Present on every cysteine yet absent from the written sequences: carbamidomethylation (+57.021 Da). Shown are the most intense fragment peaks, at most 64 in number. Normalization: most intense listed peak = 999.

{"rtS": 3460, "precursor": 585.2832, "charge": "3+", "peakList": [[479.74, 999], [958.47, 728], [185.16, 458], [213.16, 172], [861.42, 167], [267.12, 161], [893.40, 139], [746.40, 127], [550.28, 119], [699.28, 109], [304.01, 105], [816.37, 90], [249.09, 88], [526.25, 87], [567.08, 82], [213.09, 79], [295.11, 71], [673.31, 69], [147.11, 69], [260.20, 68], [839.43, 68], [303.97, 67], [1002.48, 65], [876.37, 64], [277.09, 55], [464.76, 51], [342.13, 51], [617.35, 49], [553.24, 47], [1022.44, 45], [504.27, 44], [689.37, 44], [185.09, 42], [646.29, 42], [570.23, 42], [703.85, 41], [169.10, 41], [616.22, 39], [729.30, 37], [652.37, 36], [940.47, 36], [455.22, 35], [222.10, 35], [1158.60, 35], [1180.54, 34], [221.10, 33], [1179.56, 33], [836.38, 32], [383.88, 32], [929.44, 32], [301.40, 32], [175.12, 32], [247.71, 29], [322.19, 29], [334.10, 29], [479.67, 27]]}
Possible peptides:
1) M[Oxidation]TVVQSYINDQHFR, 0.90
Modifications: oxidation on M1
Chemical formula: C76H116N22O24S
Theoretical neutral mass: 1752.8254 Da
Error: +1.4 ppm
Share of listed intensity explained: 7%
Bond coverage: 6 of 13
Protein match: Plasma membrane calcium-transporting ATPase 3b isoform X1 (atp2b3b, A0AC58IK22)
Residues: 508-521
Organism: Danio rerio
Precursor neutral mass: 1752.828 Da
Labelled peaks: 175.12 is y_1, 185.09 is b_2-CH4SO, 221.10 is a_2, 249.09 is b_2, 322.19 is y_2, 703.85 is y_11++, 816.37 is y_6, 1179.56 is y_9

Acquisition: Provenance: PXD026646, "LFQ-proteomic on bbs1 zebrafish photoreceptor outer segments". The sample material stems from Danio rerio. The enzyme used for digestion was trypsin. The spectra come from Q Exactive HF, and fragmentation was by HCD.